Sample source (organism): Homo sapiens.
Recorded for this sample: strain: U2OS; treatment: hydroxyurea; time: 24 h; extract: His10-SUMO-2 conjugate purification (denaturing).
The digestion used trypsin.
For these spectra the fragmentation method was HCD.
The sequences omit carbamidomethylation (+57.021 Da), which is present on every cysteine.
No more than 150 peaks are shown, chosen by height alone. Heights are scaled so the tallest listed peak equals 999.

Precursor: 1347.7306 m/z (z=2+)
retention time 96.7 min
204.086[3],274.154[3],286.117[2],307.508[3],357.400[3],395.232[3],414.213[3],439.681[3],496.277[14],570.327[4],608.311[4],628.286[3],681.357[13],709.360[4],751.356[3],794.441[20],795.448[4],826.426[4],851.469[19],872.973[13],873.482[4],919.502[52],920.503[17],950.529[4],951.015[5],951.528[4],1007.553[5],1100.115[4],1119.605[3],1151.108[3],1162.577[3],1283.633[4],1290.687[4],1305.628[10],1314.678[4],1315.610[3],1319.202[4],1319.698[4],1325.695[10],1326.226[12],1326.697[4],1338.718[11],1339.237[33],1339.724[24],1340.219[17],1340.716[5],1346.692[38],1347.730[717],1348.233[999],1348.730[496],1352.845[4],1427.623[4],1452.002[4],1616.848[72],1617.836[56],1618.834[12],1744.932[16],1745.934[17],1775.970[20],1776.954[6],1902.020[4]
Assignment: [Gln->pyro-Glu]-QVAITGQLGVKPQTGNSIPLTATNFR 90%
Modifications: cyclisation to pyroglutamate on the N-terminus; Elemental formula: C119H196N34O37; Monoisotopic mass: 2693.4501 Da; Share of listed intensity explained: 91%; Organism: Homo sapiens; Measured neutral mass: 2693.447 Da
Fragment assignments: b4 = 395.23 | b5 = 496.28 | y5 = 608.31 | b7 = 681.36 | y6 = 709.36 | b8 = 794.44 | b8 iso1 = 795.45 | b9 = 851.47 | y16²⁺ = 872.97 | y16²⁺ iso1 = 873.48 | y8 = 919.50 | y8 iso1 = 920.50 | b10 = 950.53 | y18²⁺ = 951.02 | b10 iso1 = 951.53 | y19²⁺ = 1007.55 | y21²⁺ = 1100.12 | y10 = 1119.61 | y12 = 1290.69 | precursor-H2O²⁺ = 1338.72 | precursor-NH3²⁺ = 1339.24 | precursor²⁺ = 1347.73 | precursor²⁺ iso1 = 1348.23 | precursor²⁺ iso2 = 1348.73 | y15 = 1616.85 | y16 = 1744.93 | y16 iso1 = 1745.93 | b18 = 1775.97